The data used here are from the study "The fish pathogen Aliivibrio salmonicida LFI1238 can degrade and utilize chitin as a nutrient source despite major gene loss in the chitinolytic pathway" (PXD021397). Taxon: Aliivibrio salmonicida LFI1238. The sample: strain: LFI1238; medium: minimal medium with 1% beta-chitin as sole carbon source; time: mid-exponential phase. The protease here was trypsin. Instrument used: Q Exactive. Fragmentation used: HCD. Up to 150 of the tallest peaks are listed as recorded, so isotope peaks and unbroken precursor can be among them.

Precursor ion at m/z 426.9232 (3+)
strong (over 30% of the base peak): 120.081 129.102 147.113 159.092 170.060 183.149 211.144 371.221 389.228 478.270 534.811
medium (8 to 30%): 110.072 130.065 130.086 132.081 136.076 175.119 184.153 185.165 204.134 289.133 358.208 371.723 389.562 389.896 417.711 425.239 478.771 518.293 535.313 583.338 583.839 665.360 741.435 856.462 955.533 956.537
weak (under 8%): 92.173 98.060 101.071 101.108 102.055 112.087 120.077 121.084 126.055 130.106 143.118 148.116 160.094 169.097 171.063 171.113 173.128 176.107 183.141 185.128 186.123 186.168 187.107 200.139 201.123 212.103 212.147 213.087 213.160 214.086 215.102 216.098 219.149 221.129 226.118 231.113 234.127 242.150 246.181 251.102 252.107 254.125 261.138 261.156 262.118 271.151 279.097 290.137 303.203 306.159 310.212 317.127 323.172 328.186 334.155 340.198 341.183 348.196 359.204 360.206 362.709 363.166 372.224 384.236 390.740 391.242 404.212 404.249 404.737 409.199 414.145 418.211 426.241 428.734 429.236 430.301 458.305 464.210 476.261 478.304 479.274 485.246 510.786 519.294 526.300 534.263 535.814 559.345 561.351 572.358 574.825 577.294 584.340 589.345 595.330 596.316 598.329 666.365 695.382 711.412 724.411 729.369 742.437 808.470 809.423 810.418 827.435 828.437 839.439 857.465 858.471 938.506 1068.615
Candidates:
* LPLVDNRLPNK	0.99
Modifications: none
Elemental formula: C57H99N17O16
Precursor mass error: +1.7 ppm
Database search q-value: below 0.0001
From protein: Membrane protein (VSAL_II0322, B6EQU8)
Peak identities: immonium K 101.108, immonium R-NH3 112.087, y1-H2O 129.102, y1-NH3 130.086, y1-H2O 13C 130.106, y1 147.113, y1 13C 148.116, a2 183.149, a2 13C 184.153, internal LV-CO 185.165, internal LV-CO 13C 186.168, internal VD-CO 187.107, b2 211.144, internal PN 212.103, b2 13C 212.147, internal LV 213.160, internal VD 215.102, y2 261.156, internal NR 271.151, internal PLV 310.212, internal LVD 328.186, y3-H2O 340.198, y3-NH3 341.183, y3 358.208, y6-NH3^2 362.709, y6^2 371.221, y6^2 13C 371.723, y6^2 13C2 372.224, internal NRL 384.236, y10^3 389.228, y10^3 13C 389.562, y10^3 13C2 389.896, b7^2 404.737, internal PLVD 425.239, internal PLVD 13C 426.241, y7^2 428.734, y7^2 13C 429.236, y8^2 478.270, y8^2 13C 478.771, y8^2 13C2 479.274, internal VDNR 485.246, y9-NH3^2 526.300, y9^2 534.811, y9^2 13C 535.313, y9^2 13C2 535.814, y10-NH3^2 574.825, y10^2 583.338, y10^2 13C 583.839, y10^2 13C2 584.340, internal PLVDNR 695.382, y6-NH3 724.411, y6 741.435, y6 13C 742.437, b7 808.470, y7-NH3 839.439, y7 856.462, y7 13C 857.465, y7 13C2 858.471, y8-NH3 938.506, y8 955.533, y8 13C 956.537, y9 1068.615